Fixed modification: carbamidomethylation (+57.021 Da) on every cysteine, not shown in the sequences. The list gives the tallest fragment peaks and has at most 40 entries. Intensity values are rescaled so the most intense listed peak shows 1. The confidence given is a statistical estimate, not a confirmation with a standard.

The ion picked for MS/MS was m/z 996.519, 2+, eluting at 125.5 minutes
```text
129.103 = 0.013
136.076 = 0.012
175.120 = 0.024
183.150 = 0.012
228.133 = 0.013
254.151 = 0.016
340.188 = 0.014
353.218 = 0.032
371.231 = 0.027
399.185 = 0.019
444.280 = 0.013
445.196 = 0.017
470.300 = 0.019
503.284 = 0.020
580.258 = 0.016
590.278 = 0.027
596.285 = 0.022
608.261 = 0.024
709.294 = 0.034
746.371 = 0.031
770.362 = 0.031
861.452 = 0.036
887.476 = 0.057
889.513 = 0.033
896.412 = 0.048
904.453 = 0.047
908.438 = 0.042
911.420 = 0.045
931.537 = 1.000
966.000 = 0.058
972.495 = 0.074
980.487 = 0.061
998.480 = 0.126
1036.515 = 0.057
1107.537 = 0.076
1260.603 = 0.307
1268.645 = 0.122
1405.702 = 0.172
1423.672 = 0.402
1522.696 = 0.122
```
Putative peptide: AVTVVVYGGNQMVVAEAER (high, 90%)
Elemental formula: C86H142N24O28S
Bond coverage: 6 of 18
Source protein: T-complex protein 1 subunit epsilon (BN1205_047080, B9PUM9)
Protein positions: 378-396
Protein's organism: Toxoplasma gondii
Measured neutral mass: 1991.023 Da
Stretches of unproven order: A1-V4, G8-Q11, M12-E18
Matched peaks:
* 136.076 = imm. Y
* 175.120 = y1
* 254.151 = b3-H2O
* 353.218 = b4-H2O
* 371.231 = b4
* 470.300 = b5
* 904.453 = y8
* 1260.603 = y12
* 1423.672 = y13

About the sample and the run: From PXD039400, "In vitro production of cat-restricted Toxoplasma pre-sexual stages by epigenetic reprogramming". Species listed for the study: Homo sapiens and Toxoplasma gondii RH. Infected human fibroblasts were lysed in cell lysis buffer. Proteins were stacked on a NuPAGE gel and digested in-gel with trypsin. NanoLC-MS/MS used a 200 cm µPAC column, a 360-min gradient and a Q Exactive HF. Sample details: strain: RH AP2XII-1 mAID / AP2XI-2 mAID; material: infected human foreskin fibroblast cells; genotype: AP2XII-1 and AP2XI-2 conditional double knockdown (auxin-inducible degron); treatment: indole-3-acetic acid (AP2 depletion); time: 48 h; medium: DMEM with 10% fetal bovine serum. Protease for the digest: trypsin. Note that the instrument was Q Exactive HF.